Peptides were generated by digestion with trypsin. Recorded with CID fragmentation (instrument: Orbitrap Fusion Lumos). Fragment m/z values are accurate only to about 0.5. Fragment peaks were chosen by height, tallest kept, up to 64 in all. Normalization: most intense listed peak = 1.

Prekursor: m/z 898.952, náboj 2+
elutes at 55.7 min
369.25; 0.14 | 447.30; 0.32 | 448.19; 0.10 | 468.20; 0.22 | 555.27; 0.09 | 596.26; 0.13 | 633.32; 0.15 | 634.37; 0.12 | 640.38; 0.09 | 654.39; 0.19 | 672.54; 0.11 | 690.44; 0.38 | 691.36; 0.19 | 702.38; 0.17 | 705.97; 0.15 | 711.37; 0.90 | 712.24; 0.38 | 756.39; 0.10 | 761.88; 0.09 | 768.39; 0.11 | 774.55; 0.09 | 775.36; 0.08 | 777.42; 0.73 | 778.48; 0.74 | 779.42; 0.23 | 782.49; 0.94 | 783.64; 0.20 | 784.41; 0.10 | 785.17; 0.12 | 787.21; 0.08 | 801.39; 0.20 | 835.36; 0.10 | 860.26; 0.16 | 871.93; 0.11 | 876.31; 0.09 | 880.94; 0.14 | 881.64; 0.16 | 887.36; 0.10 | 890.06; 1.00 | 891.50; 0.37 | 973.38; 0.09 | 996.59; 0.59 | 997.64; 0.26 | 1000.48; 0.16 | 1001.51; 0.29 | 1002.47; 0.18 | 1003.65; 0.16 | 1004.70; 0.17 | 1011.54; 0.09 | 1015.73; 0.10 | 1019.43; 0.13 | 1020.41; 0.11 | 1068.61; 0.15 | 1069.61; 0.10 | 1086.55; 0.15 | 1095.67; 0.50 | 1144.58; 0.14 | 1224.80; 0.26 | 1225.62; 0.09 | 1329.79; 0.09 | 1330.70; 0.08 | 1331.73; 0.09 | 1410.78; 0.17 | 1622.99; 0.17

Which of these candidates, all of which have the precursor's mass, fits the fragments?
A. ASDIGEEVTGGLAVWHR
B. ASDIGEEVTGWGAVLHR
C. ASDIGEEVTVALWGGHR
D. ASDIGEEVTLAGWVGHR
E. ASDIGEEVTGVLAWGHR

Answer: D
Matched b and y ions stand at 9 for A, 9 for B, 11 for C, 17 for D and 11 for E.

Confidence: confident
Marked peaks:
  369.25 y3 or b4-H2O
  468.20 y4
  555.27 b6-H2O
  654.39 y5
  702.38 b7
  705.97 y13^2
  711.37 y6
  712.24 y6 M+1
  782.49 y7
  783.64 y7 M+1
  801.39 b8
  890.06 parent-H2O^2
  996.59 y9
  997.64 y9 M+1
  1068.61 b11-H2O
  1069.61 b11-H2O M+1
  1086.55 b11
  1095.67 y10
  1224.80 y11
  1225.62 y11 M+1
  1329.79 b13
  1330.70 b13 M+1
  1410.78 y13
  1622.99 b16